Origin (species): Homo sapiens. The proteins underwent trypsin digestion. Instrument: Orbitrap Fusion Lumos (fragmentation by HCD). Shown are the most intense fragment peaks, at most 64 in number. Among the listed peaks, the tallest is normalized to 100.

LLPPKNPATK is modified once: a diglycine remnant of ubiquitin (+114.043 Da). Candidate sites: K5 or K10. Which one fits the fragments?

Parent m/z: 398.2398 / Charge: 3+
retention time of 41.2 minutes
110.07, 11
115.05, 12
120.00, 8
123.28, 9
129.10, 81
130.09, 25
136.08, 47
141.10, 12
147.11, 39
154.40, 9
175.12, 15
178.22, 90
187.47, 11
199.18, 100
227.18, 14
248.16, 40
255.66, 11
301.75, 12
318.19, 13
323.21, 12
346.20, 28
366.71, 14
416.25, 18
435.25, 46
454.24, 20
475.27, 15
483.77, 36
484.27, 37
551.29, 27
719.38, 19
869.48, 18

When tested against y1 at 147.11 and y2 at 248.16, the placement at K5 holds and the placement at K10 does not. It sits on K5: LLPPK(+114.04)NPATK.

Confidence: high, 99%
Annotated peaks: 147.11: y1, 248.16: y2, 416.25: y4, 435.25: y7 2+, 483.77: y8 2+, 227.18: b2, 129.10: y1-H2O, 130.09: y1-NH3, 323.21: b5-H2O 2+, 199.18: a2, 454.24: int(PK(+114.04)N), 551.29: int(PPK(+114.04)N), 484.27: y8 2+ M+1